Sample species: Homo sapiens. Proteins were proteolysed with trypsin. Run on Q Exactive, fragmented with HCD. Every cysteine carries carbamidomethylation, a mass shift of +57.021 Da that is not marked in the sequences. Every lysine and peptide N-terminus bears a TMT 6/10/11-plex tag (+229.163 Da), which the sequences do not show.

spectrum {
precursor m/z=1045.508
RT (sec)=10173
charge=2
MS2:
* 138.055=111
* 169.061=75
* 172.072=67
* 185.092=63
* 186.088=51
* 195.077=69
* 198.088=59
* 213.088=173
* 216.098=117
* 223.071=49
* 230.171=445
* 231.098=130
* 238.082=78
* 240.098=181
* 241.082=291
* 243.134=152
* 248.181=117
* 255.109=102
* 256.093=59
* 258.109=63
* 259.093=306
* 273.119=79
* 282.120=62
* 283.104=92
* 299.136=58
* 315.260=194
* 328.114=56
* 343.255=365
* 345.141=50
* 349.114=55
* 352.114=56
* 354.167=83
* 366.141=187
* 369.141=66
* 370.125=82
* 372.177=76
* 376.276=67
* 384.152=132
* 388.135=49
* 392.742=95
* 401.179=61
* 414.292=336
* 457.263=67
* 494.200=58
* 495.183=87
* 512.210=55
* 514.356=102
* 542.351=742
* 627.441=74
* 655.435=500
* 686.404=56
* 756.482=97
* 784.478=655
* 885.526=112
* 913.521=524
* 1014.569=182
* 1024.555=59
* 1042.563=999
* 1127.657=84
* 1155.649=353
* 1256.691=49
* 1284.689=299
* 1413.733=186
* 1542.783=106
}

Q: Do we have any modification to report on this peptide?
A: None.

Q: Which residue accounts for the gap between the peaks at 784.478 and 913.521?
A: The spacing of 129.043 matches glutamate (E), whose residue mass is 129.043.

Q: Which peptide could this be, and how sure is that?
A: IAQLEEELEEEQGNTE
Estimated probability: 90%

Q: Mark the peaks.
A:
m/z 1042.563: b7+
m/z 542.351: b3+
m/z 784.478: b5+
m/z 913.521: b6+
m/z 655.435: b4+
m/z 230.171: tag ion
m/z 343.255: b1+
m/z 1155.649: b8+
m/z 414.292: b2+
m/z 259.093: int. EE
m/z 1284.689: b9+
m/z 241.082: int. EE-H2O
m/z 315.260: a1+
m/z 1413.733: b10+
m/z 1014.569: a7+
m/z 240.098: int. EQ-H2O
m/z 243.134: int. LE
m/z 231.098: y2-H2O+
m/z 216.098: int. NT
m/z 885.526: a6+
m/z 1542.783: b11+
m/z 255.109: int. GNT-H2O
m/z 514.356: a3+
m/z 756.482: a5+
m/z 1127.657: a8+
m/z 354.167: int. LEE-H2O
m/z 370.125: int. EEE-H2O
m/z 273.119: int. GNT
m/z 372.177: int. LEE
m/z 627.441: a4+
m/z 172.072: int. GN
m/z 258.109: int. EQ
m/z 401.179: int. QGNT
m/z 1024.555: b7-H2O+
m/z 198.088: int. NT-H2O
m/z 186.088: int. QG
m/z 345.141: y3-H2O+
m/z 388.135: int. EEE
m/z 1256.691: a9+

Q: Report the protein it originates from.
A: Myosin-9 (MYH9, P35579), residues 1731 to 1746.